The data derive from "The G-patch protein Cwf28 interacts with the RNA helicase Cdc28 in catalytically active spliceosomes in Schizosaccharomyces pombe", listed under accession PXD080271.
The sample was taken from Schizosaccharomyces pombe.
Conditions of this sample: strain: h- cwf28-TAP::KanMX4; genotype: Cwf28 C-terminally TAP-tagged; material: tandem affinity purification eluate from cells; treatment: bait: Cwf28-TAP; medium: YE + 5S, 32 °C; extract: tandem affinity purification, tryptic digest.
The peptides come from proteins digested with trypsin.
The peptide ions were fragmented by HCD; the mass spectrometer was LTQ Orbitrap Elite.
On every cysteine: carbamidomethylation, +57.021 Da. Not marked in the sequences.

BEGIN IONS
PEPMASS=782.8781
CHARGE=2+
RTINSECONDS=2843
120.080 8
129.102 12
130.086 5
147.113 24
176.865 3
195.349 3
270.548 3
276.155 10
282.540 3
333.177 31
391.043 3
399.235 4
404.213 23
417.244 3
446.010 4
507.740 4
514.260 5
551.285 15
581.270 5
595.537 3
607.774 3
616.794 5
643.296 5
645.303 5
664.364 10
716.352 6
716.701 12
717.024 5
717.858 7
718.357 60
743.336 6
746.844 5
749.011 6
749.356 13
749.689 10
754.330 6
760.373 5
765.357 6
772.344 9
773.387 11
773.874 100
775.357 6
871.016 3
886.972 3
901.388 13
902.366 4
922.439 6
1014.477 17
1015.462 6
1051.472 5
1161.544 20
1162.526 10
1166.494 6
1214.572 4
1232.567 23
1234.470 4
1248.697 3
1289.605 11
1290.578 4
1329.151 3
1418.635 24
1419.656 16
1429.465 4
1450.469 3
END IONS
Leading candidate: EIRDEEQ[+0.9840]LFAGEK
Reliability: 99%
PTMs: deamidation on Q7 | Molecular formula: C67H105N17O26 | Calculated monoisotopic mass: 1563.7417 Da | Precursor error: -0.0 ppm | Intensity explained: 70% | Bonds covered: 11 of 12 | From protein: Pre-mRNA-splicing factor ATP-dependent RNA helicase-like protein cdc28 (cdc28, Q10752) | Residues: 258-270 | Protein's organism: Schizosaccharomyces pombe | Precursor neutral mass: 1563.742 Da | Order not fixed by the main ion series: I2-R3
Identified fragments:
  147.113 y1
  276.155 y2
  333.177 y3
  404.213 y4
  551.285 y5
  664.364 y6
  922.439 y8
  718.357 y12 2+
  399.235 b3
  514.260 b4
  643.296 b5
  772.344 b6
  901.388 b7
  1014.477 b8
  507.740 b8 2+
  1161.544 b9
  581.270 b9 2+
  1232.567 b10
  616.794 b10 2+
  1289.605 b11
  645.303 b11 2+
  1418.635 b12
  129.102 y1-H2O
  130.086 y1-NH3
  754.330 b6-H2O
  1214.572 b10-H2O
  773.874 parent-H2O 2+
  120.080 imm(F)